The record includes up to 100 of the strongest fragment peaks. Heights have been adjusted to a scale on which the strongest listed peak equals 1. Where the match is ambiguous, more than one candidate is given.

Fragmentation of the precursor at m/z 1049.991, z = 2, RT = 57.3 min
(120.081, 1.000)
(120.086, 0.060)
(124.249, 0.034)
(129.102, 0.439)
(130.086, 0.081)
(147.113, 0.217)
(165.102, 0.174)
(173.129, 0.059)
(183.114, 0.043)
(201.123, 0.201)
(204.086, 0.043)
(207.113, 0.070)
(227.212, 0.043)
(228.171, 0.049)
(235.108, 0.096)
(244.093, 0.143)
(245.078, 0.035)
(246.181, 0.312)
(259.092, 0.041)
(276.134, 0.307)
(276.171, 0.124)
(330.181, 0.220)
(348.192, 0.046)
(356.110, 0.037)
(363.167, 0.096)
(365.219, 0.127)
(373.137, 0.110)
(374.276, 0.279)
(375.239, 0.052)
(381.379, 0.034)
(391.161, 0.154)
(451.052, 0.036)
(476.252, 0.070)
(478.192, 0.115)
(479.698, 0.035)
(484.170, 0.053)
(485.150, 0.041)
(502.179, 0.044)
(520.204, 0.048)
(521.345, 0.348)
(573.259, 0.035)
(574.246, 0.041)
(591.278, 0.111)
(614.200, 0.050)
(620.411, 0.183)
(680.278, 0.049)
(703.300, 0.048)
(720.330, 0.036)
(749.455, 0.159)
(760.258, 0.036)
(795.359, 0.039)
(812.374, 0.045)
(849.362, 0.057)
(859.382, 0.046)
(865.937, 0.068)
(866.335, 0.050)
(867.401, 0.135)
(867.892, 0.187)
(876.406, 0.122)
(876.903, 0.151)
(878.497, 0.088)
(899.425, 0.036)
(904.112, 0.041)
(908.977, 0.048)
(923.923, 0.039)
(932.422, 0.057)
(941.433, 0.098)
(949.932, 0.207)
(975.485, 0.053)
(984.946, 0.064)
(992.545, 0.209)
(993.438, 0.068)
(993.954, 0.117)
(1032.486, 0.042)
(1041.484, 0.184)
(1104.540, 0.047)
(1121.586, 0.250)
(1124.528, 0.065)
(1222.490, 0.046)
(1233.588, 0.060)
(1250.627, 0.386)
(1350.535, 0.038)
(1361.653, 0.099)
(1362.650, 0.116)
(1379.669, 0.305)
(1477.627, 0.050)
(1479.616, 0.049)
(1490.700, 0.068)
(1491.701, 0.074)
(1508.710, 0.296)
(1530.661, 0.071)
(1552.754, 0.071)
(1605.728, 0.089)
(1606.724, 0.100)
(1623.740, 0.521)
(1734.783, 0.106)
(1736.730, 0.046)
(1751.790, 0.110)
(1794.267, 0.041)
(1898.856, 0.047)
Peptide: LSFQDEEEENEEVFKVK [99%]
Molecular formula: C92H139N21O35
Explained intensity: 81%
Cleavages seen: 15 of 16
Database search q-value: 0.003
Specificity: one end was not made by the enzyme
Order not shown by the fragments: L1-S2
What each peak is: 147.113 = y1; 246.181 = y2; 374.276 = y3; 521.345 = y4; 620.411 = y5; 749.455 = y6; 878.497 = y7; 992.545 = y8; 1121.586 = y9; 1250.627 = y10; 1379.669 = y11; 1508.710 = y12; 1623.740 = y13; 812.374 = y13^2+; 1751.790 = y14; 876.406 = y14^2+; 1898.856 = y15; 949.932 = y15^2+; 201.123 = b2; 348.192 = b3; 476.252 = b4; 591.278 = b5; 849.362 = b7; 1350.535 = b11; 129.102 = y1-H2O; 130.086 = y1-NH3; 228.171 = y2-H2O; 1361.653 = y11-H2O; 1362.650 = y11-NH3; 1490.700 = y12-H2O; 1605.728 = y13-H2O; 1606.724 = y13-NH3; 1734.783 = y14-NH3; 867.401 = y14-H2O^2+; 867.892 = y14-NH3^2+; 984.946 = y16-NH3^2+; 183.114 = b2-H2O; 330.181 = b3-H2O; 574.246 = b5-NH3; 703.300 = b6-NH3; 173.129 = a2; 1041.484 = p-NH3^2+; 207.113 = internal SF-CO; 235.108 = internal SF; 244.093 = internal QD; 245.078 = internal DE; 259.092 = internal EE; 276.134 = internal FQ; 276.171 = internal FK; 363.167 = internal SFQ; 373.137 = internal QDE; 375.239 = internal VFK; 391.161 = internal FQD; 478.192 = internal SFQD; 502.179 = internal QDEE; 520.204 = internal FQDE; 120.081 = Imm-F; 876.903 = y14^2+ isotope; 1491.701 = y12-H2O isotope

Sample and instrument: The specimen is from Homo sapiens. The sample: strain: HEK293T; material: cells; extract: in-gel tryptic digest of gel slices. Proteolysis: trypsin. The instrument in this experiment was Orbitrap Fusion; ions were fragmented by HCD.